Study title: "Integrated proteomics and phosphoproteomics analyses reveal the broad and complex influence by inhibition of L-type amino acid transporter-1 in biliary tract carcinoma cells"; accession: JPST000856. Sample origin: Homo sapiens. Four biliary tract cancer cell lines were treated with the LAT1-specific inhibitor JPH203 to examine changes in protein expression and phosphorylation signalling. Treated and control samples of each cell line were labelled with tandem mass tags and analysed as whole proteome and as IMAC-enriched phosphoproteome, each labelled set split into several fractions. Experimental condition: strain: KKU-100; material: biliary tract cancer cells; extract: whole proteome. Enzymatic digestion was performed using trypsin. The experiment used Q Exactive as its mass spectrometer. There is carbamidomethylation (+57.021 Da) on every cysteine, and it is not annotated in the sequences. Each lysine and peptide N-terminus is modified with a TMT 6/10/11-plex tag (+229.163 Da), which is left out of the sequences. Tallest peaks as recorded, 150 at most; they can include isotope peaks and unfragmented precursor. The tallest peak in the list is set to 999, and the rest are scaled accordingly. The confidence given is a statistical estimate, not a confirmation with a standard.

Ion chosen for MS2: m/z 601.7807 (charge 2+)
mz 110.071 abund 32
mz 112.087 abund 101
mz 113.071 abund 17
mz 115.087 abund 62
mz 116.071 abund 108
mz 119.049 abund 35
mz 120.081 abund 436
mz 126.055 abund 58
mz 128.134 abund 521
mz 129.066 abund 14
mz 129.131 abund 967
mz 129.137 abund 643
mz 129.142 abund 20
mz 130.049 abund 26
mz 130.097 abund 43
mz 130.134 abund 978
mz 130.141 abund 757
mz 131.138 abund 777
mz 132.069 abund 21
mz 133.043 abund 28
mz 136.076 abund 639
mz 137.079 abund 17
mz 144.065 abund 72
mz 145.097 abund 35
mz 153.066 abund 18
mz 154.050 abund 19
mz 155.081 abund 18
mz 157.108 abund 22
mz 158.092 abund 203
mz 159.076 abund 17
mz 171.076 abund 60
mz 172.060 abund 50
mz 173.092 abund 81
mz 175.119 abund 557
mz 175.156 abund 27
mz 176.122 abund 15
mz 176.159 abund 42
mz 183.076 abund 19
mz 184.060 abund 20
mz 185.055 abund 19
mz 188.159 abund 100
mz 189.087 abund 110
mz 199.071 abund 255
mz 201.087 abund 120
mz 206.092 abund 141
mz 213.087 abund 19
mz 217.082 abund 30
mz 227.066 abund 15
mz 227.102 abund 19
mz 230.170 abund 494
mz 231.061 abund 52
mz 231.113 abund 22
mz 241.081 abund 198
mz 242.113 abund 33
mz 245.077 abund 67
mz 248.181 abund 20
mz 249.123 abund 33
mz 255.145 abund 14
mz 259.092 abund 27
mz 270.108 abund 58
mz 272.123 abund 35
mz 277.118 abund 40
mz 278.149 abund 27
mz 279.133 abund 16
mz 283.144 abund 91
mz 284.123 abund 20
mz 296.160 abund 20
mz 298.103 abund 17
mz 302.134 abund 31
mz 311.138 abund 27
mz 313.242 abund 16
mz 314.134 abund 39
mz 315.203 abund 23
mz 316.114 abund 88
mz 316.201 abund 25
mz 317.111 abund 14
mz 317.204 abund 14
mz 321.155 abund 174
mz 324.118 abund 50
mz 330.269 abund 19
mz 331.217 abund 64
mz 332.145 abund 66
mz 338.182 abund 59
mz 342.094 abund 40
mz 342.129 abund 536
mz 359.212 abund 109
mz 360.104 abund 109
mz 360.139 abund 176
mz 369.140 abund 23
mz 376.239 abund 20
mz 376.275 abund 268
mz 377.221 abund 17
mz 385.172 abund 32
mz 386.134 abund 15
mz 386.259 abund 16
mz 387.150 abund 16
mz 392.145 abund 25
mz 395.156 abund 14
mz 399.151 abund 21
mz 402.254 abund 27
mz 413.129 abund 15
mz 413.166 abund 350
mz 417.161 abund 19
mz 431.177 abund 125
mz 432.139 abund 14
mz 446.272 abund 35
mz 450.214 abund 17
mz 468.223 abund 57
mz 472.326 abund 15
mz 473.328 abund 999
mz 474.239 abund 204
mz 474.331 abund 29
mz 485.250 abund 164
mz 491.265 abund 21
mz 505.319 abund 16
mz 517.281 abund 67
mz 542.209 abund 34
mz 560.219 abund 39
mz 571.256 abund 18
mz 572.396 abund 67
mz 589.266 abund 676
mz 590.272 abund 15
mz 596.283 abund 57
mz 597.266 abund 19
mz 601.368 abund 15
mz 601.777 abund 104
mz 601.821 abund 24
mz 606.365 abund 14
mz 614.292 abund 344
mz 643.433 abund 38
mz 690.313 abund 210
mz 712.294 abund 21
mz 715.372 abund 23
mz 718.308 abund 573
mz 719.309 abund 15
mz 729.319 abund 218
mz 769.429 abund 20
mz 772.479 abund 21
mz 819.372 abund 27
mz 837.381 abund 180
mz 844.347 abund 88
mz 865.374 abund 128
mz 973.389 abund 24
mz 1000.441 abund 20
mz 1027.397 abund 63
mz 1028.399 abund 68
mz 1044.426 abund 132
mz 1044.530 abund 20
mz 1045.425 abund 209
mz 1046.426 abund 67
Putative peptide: EDDEFYR, 99%
Mods: only the fixed ones
Chemical formula: C50[13C]4H76N11[15N]O19
Precursor error: +1.2 ppm
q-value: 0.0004
From protein: Beta-1,4-galactosyltransferase 7 (B4GALT7, Q9UBV7)
Location: 227-233
Protein's organism: Homo sapiens
Neutral mass: 1201.547 Da
Fragment annotation: immonium R-NH3 (112.09) | immonium F (120.08) | reporter ion (128.13) | reporter ion (129.13) | reporter ion (129.14) | reporter ion (129.14) | reporter ion (130.13) | reporter ion (130.14) | reporter ion (131.14) | immonium Y (136.08) | immonium Y+i (137.08) | y1-H2O (157.11) | y1-NH3 (158.09) | y1 (175.12) | y1+i (176.12) | whole tag (230.17) | y2-NH3 (321.16) | a1 (331.22) | y2 (338.18) | internal-DDE-H2O (342.09) | b1 (359.21) | internal-DDE (360.10) | internal-DEF (392.15) | y3-NH3 (468.22) | b2 (474.24) | y3 (485.25) | b3-H2O (571.26) | b3 (589.27) | b3+i (590.27) | y4-H2O (596.28) | y4-NH3 (597.27) | prec(2+) (601.78) | y4 (614.29) | a4 (690.31) | y5-NH3 (712.29) | b4 (718.31) | b4+i (719.31) | y5 (729.32) | a5 (837.38) | y6 (844.35) | b5 (865.37)